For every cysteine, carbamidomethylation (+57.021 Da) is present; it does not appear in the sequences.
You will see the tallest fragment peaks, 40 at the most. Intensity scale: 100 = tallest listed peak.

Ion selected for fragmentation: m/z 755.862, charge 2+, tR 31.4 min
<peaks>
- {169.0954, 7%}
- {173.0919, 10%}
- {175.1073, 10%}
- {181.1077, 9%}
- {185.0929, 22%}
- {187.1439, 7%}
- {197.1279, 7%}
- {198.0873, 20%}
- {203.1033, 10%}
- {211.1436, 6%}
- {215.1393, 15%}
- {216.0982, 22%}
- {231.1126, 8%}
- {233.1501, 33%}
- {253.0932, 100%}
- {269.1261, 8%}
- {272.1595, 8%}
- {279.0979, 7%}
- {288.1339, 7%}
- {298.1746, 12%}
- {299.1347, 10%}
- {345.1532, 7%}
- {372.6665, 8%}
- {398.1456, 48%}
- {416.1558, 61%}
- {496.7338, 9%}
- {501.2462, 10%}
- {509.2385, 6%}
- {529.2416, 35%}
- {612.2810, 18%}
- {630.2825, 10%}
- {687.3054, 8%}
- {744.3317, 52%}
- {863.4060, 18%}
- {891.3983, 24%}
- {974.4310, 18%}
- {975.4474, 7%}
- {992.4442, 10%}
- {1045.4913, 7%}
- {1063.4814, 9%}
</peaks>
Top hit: HDYLTGGFTANTTL
Reliability: 99%
Formula: C67H99N17O23; Monoisotopic mass: 1509.7100 Da; Bonds covered: 10 of 13; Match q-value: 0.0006; Stretches of unproven order: H1-D2, N11-T12, T13-L14
Fragment ions: int(TA) 173.0919 | int(TT-CO) 175.1073 | int(TT-H2O) 185.0929 | int(NT-H2O) 198.0873 | int(TT) 203.1033 | y2-H2O 215.1393 | int(NT) 216.0982 | y2 233.1501 | b2 253.0932 | int(LTG) 272.1595 | int(DY) 279.0979 | b7²⁺ 372.6665 | b3-H2O 398.1456 | b3 416.1558 | b9²⁺ 496.7338 | a4 501.2462 | b4 529.2416 | b5-H2O 612.2810 | b5 630.2825 | b6 687.3054 | b7 744.3317 | a8 863.4060 | b8 891.3983 | b9-H2O 974.4310 | b9 992.4442 | b10-H2O 1045.4913 | b10 1063.4814

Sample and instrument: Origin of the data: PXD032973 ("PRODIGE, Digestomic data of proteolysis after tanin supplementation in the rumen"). Sample organism: Medicago x varia. Protease: none.